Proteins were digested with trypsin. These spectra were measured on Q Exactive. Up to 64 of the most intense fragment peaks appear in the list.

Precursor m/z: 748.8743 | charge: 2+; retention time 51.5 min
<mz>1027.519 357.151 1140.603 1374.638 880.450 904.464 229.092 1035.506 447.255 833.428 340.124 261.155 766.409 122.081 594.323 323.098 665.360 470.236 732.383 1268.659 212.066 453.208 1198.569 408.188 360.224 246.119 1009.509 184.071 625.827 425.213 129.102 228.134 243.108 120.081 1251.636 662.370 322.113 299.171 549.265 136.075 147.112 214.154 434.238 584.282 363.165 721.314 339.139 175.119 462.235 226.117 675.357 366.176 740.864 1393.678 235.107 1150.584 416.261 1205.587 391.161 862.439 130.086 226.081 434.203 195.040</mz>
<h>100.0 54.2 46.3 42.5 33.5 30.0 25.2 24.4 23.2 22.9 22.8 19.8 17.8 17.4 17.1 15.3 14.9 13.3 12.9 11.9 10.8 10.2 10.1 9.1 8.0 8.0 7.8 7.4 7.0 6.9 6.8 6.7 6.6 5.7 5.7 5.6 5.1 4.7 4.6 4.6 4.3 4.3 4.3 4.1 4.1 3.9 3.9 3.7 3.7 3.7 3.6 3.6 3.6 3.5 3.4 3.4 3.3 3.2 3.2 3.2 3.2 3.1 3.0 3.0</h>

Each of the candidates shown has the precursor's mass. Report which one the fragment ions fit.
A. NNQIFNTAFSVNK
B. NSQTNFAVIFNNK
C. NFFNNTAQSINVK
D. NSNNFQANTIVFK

It is A, NNQIFNTAFSVNK.

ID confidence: fairly confident
Ion assignments:
120.081,immonium F
129.102,y1-H2O+
130.086,y1-NH3+
147.112,y1+
212.066,b2-NH3+
229.092,b2+
235.107,int. FS
243.108,int. NQ
261.155,y2+
339.139,b3-H2O+
340.124,b3-NH3+
357.151,b3+
360.224,y3+
363.165,int. FNT
434.203,int. FNTA
447.255,y4+
453.208,b4-NH3+
470.236,b4+
594.323,y5+
625.827,y11-H2O++
665.360,y6+
766.409,y7+
862.439,y8-H2O+
880.450,y8+
1009.509,y9-H2O+
1027.519,y9+
1140.603,y10+
1251.636,y11-NH3+
1268.659,y11+